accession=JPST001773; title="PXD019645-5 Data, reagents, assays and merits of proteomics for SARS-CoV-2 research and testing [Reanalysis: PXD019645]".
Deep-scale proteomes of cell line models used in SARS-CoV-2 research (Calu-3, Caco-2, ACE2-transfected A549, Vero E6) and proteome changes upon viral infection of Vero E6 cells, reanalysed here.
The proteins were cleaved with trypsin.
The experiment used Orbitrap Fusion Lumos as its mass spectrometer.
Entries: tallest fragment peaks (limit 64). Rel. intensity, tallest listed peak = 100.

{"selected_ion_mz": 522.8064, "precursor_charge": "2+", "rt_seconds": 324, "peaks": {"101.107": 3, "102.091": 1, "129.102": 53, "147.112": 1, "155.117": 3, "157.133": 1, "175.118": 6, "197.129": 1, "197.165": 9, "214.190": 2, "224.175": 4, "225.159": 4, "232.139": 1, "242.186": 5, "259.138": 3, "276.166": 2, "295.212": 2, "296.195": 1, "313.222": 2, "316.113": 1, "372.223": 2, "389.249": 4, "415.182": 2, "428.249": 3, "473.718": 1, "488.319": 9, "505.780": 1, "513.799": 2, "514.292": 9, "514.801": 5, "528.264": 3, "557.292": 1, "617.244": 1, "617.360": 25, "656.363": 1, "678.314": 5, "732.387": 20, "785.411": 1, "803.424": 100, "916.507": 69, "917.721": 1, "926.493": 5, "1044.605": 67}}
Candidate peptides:
1. KLADEVITR (very high)
Elemental formula: C45H81N13O15 | Theoretical neutral mass: 1043.5975 Da | Error: +0.7 ppm | Intensity explained: 79% | Bonds covered: 8 of 8 | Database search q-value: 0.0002 | Neutral mass: 1043.598 Da | Order not shown by the fragments: none
Fragment ions: 101.107 is a1, 175.118 is y1, 214.190 is a2, 224.175 is b2-H2O, 225.159 is b2-NH3, 242.186 is b2, 259.138 is y2-NH3, 276.166 is y2, 295.212 is b3-H2O, 296.195 is b3-NH3, 313.222 is b3, 316.113 is internal ADE, 372.223 is y3-NH3, 389.249 is y3, 415.182 is internal ADEV, 428.249 is b4, 488.319 is y4, 513.799 is p-H2O++, 514.292 is p-NH3++, 557.292 is b5, 617.360 is y5, 656.363 is b6, 732.387 is y6, 785.411 is y7-H2O, 803.424 is y7, 916.507 is y8, 1044.605 is p